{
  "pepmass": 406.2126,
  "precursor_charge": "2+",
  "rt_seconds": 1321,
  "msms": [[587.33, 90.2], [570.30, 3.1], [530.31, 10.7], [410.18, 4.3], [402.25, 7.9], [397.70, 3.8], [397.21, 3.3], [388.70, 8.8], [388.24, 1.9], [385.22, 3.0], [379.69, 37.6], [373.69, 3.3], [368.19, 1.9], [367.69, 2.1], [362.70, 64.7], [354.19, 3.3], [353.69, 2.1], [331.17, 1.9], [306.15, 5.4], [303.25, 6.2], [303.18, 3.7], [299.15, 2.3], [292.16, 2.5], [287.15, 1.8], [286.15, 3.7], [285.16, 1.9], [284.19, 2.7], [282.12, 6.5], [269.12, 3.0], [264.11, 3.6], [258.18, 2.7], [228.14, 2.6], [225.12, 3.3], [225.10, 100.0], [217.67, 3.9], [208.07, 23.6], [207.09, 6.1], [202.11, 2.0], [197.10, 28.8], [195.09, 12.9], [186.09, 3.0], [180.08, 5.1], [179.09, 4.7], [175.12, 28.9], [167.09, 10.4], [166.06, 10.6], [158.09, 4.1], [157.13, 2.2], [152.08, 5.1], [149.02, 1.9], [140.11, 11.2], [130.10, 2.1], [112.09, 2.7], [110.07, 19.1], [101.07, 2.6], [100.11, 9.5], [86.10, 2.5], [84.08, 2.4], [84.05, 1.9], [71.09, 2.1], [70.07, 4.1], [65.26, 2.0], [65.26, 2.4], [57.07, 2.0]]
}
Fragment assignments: y1 +R = 175.12, y2 +Q = 303.18, y3 +V = 402.25, y4 +Q = 530.31, y5 +G = 587.33, y6²⁺ +H = 362.70, b2 +SH = 225.10, b3 +G = 282.12, b4 +Q = 410.18, y1-NH3 = 158.09, y2-NH3 = 286.15, y3-NH3 = 385.22, y5-NH3 = 570.30, y6-NH3²⁺ = 354.19, b2-H2O = 207.09, b3-H2O = 264.11, a2 = 197.10, precursor-H2O²⁺ = 397.21, internal HG-CO = 167.09, internal GQ = 186.09, internal HG = 195.09, internal QV = 228.14, internal GQV = 285.16, imm(Q-NH3) = 84.05, imm(Q) = 101.07, imm(H) = 110.07, imm(R-NH3) = 112.09
Leading candidate: SHGQVQR
Confidence: very high, 99%
Alternatives: none in contention
Backbone bonds with an ion: 6 of 6
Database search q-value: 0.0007
Protein's organism: Homo sapiens
Observed mass: 810.411 Da
Residues the ladder does not order: none

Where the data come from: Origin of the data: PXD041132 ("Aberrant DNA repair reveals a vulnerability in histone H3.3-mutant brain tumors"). The analysed material came from Homo sapiens. Sample details: strain: U2OS; material: cells (histone gel bands from total extract). Enzymatic digestion was performed using trypsin. Mass spectrometer: Q Exactive HF. Fragmentation method: HCD.